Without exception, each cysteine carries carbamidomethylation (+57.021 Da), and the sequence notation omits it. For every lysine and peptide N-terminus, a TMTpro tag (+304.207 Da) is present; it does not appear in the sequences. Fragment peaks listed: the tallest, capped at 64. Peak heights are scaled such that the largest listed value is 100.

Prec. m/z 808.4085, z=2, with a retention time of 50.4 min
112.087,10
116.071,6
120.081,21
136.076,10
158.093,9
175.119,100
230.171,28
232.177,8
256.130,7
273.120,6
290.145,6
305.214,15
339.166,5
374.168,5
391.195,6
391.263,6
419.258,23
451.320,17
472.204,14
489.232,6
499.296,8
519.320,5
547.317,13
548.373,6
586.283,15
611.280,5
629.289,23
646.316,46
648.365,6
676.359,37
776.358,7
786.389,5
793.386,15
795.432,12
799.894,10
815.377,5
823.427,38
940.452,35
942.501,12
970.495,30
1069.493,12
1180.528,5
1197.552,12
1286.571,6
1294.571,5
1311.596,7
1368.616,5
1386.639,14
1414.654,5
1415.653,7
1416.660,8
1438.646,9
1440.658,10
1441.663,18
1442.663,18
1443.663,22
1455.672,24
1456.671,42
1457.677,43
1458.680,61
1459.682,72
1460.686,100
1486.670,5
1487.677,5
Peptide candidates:
  NQEFFPGTTDR, probability 0.99
Monoisotopic mass: 1614.7963 Da
Precursor mass error: +3.8 ppm
Share of listed intensity explained: 47%
Bond coverage: 8 of 10
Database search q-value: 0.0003
Neutral mass: 1614.802 Da
Explained peaks:
- 175.119: y1 +R
- 290.145: y2 +D
- 391.195: y3 +T
- 646.316: y6 +PGT
- 793.386: y7 +F
- 940.452: y8 +F
- 1069.493: y9 +E
- 1197.552: y10 +Q
- 419.258: b1 +N
- 547.317: b2 +Q
- 676.359: b3 +E
- 823.427: b4 +F
- 970.495: b5 +F
- 158.093: y1-NH3
- 273.120: y2-NH3
- 374.168: y3-NH3
- 629.289: y6-NH3
- 776.358: y7-NH3
- 1180.528: y10-NH3
- 391.263: a1
- 519.320: a2
- 648.365: a3
- 795.432: a4
- 942.501: a5
- 799.894: precursor-NH3^2
- 256.130: int(PGT)
- 472.204: int(PGTTD)
- 112.087: Imm-R-NH3
- 120.081: Imm-F
- 305.214: cleaved tag

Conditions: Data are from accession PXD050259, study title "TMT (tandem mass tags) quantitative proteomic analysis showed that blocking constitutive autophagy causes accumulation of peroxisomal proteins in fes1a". Source organism: Arabidopsis thaliana. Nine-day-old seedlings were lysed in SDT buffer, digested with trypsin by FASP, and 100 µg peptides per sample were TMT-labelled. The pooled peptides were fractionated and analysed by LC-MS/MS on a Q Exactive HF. Experimental condition: material: seedlings; medium: MS solid medium. Digestion of the proteins employed trypsin. The measurements used Q Exactive HF as the mass spectrometer and HCD for fragmentation.